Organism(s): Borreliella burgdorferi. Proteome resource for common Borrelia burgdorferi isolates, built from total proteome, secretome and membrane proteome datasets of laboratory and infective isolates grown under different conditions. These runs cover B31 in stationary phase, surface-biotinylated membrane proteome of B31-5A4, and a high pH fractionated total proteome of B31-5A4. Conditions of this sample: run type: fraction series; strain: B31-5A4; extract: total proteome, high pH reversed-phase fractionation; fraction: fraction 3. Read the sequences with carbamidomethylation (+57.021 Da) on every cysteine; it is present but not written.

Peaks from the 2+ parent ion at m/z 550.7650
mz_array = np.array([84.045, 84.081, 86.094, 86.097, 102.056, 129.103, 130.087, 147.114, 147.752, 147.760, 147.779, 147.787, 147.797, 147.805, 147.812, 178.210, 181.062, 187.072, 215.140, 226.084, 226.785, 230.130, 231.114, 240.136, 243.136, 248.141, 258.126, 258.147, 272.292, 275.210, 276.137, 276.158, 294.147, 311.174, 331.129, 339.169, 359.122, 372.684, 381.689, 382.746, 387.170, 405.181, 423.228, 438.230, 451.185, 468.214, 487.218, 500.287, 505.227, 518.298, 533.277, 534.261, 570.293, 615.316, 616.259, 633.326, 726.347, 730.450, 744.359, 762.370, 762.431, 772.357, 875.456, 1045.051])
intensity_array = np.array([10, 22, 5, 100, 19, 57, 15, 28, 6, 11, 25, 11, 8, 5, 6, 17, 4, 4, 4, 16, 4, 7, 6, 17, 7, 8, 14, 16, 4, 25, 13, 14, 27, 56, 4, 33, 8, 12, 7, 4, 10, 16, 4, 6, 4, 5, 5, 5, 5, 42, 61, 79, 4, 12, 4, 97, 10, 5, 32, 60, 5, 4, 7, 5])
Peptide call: (pyro)-QNIEN(deam)GGEKK [firm]
Modified residues: cyclisation to pyroglutamate on the N-terminus and deamidation on N5; Calculated monoisotopic mass: 1099.5146 Da; Backbone bonds with an ion: 6 of 9; Neutral mass: 1099.515 Da; Residues whose order the peaks leave open: Q1-N2, G6-E8
Annotated peaks:
84.045	a1
84.081	Imm-K-NH3
86.097	Imm-L/I
102.056	Imm-E
129.103	y1-H2O
130.087	y1-NH3
147.114	y1
187.072	int(GE)
215.140	int(IE-CO)
226.084	b2
240.136	int(EK-H2O)
243.136	int(IE)
258.147	int(EK)
275.210	y2
311.174	a3
339.169	b3
359.122	int(EN(deam)GG)
372.684	y7-H2O^2
381.689	y7^2
438.230	y8^2
451.185	b4-NH3
468.214	b4
500.287	y5-H2O
518.298	y5
615.316	y6-H2O
633.326	y6
744.359	y7-H2O
762.370	y7
875.456	y8